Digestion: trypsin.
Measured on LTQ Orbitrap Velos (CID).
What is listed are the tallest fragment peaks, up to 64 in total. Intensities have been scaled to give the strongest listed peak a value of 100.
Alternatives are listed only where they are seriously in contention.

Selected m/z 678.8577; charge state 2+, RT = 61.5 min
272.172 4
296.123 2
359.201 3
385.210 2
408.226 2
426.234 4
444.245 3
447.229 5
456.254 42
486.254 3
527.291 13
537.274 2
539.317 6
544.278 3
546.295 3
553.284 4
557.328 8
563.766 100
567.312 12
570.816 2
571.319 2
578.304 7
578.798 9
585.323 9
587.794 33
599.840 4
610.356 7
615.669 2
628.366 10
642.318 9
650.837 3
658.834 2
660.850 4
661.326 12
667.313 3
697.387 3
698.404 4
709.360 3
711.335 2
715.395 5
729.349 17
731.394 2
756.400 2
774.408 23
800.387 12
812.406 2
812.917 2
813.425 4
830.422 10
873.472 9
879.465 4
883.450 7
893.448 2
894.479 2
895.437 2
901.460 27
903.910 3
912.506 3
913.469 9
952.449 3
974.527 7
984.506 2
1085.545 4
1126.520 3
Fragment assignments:
* 272.172 = y2
* 359.201 = y3
* 426.234 = b5-H2O
* 444.245 = b5
* 456.254 = y4
* 527.291 = y5
* 539.317 = b6-H2O
* 557.328 = b6
* 578.798 = y12^2
* 610.356 = b7-H2O
* 628.366 = b7
* 642.318 = y6
* 697.387 = b8-H2O
* 711.335 = y7-H2O
* 715.395 = b8
* 729.349 = y7
* 800.387 = y8
* 812.406 = b9-H2O
* 830.422 = b9
* 883.450 = b10-H2O
* 901.460 = b10
* 913.469 = y9
* 984.506 = y10
* 1085.545 = b12
Potential peptides:
  SLATALASDAPSPR (prob. 99%)
Modified residues: none
Chemical formula: C57H97N17O21
Calculated monoisotopic mass: 1355.7045 Da
Explained intensity: 42%
Bonds covered: 10 of 13
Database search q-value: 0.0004
Precursor neutral mass: 1355.701 Da
Order not shown by the fragments: S1-L2, A3-T4, P13-R14